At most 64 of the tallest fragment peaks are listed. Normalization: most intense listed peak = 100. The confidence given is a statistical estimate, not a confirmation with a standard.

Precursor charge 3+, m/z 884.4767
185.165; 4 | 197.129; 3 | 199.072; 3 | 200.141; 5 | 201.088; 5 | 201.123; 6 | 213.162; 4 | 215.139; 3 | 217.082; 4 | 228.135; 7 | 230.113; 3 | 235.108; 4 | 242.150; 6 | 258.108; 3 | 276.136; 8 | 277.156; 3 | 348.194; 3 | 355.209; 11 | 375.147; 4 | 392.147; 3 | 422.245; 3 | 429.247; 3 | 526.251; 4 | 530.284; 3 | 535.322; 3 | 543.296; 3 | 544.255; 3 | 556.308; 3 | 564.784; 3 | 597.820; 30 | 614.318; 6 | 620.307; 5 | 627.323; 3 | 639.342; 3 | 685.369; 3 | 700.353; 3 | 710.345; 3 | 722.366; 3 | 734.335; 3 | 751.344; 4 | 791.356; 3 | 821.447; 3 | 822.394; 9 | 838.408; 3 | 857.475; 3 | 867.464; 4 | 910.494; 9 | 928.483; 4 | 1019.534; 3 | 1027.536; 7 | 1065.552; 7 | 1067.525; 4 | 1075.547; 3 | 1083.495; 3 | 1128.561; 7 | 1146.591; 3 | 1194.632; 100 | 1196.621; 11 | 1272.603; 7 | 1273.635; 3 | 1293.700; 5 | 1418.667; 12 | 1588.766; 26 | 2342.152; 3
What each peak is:
429.247 → y4
1194.632 → y11
597.820 → y11++
1293.700 → y12 +V
201.088 → b2 +EA
526.251 → b5-H2O
639.342 → b6-H2O
910.494 → b9-H2O
1128.561 → b11-H2O
185.165 → int. IV-CO
197.129 → int. VP
200.141 → int. VQ-CO
201.123 → int. VT
213.162 → int. IV
215.139 → int. TI
228.135 → int. VQ
242.150 → int. QL
535.322 → int. PPVQL
Proposed sequence: EAIETIVTAMSVLVPPVQLAC(+57.02)PANK
Assignment confidence: 90%
Modified residues: carbamidomethylation on C21; Chemical formula: C117H199N29O36S2; Calculated mass: 2650.4074 Da; Precursor error: +0.3 ppm; Share of listed intensity explained: 49%; Bond coverage: 4 of 24; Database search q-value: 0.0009; Taxon: Danio rerio; Measured neutral mass: 2650.408 Da; Residues the ladder does not order: E1-A2, I3-L13, P15-C21, P22-K25

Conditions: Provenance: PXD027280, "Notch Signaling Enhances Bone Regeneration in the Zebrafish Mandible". Species: Danio rerio. Protein cleavage by trypsin. Instrument: Q Exactive HF. These are deconvoluted peaks, so an ion of higher charge, the precursor included, can appear at its 1+ m/z.